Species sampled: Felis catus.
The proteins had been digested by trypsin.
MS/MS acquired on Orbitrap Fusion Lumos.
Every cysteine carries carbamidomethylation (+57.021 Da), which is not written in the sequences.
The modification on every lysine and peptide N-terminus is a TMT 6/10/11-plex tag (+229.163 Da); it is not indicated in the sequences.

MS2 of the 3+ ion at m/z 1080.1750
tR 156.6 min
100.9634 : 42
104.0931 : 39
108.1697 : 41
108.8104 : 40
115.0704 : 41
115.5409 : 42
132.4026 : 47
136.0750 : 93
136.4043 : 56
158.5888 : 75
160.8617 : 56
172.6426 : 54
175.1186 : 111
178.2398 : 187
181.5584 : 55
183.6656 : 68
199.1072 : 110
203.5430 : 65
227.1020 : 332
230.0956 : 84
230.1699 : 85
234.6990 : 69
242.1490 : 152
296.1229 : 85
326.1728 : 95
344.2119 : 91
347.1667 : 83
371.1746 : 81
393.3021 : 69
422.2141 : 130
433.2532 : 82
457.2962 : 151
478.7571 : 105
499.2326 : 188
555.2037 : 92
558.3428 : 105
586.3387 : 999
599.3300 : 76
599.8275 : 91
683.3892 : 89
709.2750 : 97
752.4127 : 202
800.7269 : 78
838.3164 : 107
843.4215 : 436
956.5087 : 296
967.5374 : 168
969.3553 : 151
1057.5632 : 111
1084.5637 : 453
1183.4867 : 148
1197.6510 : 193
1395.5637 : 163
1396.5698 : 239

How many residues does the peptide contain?
Peptide length = 26 residues.

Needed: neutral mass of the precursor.
3237.503 Da. Working: subtract the proton mass 1.00728 from the m/z, then multiply by 3.

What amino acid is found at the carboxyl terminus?
R, arginine.

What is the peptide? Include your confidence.
NLEPCLQIYAPEVSPDTIMECAMGDR (prob. 99%)

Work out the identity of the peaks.
imm Y = 136.0750, y1 = 175.1186, EP-CO internal = 199.1072, EP internal = 227.1020, intact tag = 230.1699, LQ internal = 242.1490, PEV internal = 326.1728, b1 = 344.2119, y3 = 347.1667, PCL internal = 371.1746, b2 = 457.2962, PCLQ internal = 499.2326, a3 = 558.3428, b3 = 586.3387, b4 = 683.3892, y6 = 709.2750, y7 = 838.3164, b5 = 843.4215, b6 = 956.5087, y8 = 969.3553, b7 = 1084.5637, y10 = 1183.4867, b8 = 1197.6510, y12 = 1395.5637, y12 iso1 = 1396.5698

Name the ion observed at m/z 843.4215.
The peak at m/z 843.4215 is b5: the first 5 residues (NLEPC), charge 1+.

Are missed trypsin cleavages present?
No.

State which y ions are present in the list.
y1, y3, y6, y7, y8, y10 and y12.